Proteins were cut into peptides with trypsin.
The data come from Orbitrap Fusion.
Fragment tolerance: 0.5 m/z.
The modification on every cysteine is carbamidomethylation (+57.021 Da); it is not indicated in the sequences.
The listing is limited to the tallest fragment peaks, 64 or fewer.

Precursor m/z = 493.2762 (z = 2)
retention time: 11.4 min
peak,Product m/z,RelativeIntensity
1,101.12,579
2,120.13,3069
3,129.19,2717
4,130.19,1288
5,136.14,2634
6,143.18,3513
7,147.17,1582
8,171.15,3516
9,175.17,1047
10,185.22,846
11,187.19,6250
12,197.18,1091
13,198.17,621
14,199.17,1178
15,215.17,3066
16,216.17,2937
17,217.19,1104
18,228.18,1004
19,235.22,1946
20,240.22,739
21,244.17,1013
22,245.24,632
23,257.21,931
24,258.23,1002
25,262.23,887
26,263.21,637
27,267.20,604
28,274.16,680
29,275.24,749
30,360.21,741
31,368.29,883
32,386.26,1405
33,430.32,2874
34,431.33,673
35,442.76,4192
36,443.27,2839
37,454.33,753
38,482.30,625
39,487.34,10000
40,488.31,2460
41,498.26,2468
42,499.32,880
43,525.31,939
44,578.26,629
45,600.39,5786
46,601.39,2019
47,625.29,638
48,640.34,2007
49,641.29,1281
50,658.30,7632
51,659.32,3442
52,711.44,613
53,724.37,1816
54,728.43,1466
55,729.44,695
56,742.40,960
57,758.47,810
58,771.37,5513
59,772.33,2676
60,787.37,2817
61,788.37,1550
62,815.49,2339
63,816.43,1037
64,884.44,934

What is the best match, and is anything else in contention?
GLSQLGPASR (99%)

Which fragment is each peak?
a2 143.18, b2 171.15, y1 175.17, b3-H2O 240.22, y2-H2O or y5++ 244.17, b3 258.23, y2 262.23, b4-H2O 368.29, b4 386.26, y4 430.32, y4 iso1 431.33, b5-NH3 482.30, y5 487.34, y5 iso1 488.31, y6 600.39, y6 iso1 601.39, y7-NH3 711.44, b8 724.37, y7 728.43, y7 iso1 729.44, y8 815.49, y8 iso1 816.43

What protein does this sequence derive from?
Elongation factor 2 (fusA, A9A4F5), residues 597 to 606.